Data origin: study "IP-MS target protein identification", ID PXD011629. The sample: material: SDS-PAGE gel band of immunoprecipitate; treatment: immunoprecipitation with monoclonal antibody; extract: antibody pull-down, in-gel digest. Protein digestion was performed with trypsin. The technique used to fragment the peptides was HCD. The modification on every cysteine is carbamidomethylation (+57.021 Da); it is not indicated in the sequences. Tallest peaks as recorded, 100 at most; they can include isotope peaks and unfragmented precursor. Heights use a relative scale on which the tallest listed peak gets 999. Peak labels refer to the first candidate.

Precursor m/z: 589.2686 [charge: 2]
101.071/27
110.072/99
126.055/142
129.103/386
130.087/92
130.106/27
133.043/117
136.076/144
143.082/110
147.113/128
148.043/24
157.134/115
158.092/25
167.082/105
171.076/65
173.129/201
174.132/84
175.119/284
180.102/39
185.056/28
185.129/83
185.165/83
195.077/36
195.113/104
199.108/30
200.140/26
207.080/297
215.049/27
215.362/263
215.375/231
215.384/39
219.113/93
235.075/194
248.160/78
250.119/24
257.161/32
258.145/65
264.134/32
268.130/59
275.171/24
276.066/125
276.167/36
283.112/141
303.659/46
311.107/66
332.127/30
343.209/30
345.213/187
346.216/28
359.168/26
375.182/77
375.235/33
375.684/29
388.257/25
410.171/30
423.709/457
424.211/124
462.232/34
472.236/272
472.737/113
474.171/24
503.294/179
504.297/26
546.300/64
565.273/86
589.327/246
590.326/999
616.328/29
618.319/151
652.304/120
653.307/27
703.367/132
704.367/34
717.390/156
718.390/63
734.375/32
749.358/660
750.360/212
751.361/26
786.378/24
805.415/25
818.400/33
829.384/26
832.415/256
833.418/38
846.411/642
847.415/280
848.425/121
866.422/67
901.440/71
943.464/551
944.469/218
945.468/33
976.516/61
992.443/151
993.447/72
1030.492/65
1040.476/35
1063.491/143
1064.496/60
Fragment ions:
mz,ion
175.12,y1
565.27,y5
652.30,y6
749.36,y7
375.18,y7^2+
846.41,y8
423.71,y8^2+
943.46,y9
472.24,y9^2+
1030.49,y10
235.08,b2
332.13,b3
158.09,y1-NH3
829.38,y8-NH3
171.08,b2-CH4SO
268.13,b3-CH4SO
462.23,b5-CH4SO
207.08,a2
375.68,y7^2+ isotope
424.21,y8^2+ isotope
472.74,y9^2+ isotope
653.31,y6 isotope
750.36,y7 isotope
751.36,y7 2nd isotope
847.42,y8 isotope
848.43,y8 2nd isotope
944.47,y9 isotope
945.47,y9 2nd isotope
Top hit: M(+15.99)SPPPSGFGER 0.99
Theoretical neutral mass: 1176.5234 Da; Share of listed intensity explained: 42%; Organism: Homo sapiens; Neutral mass: 1176.523 Da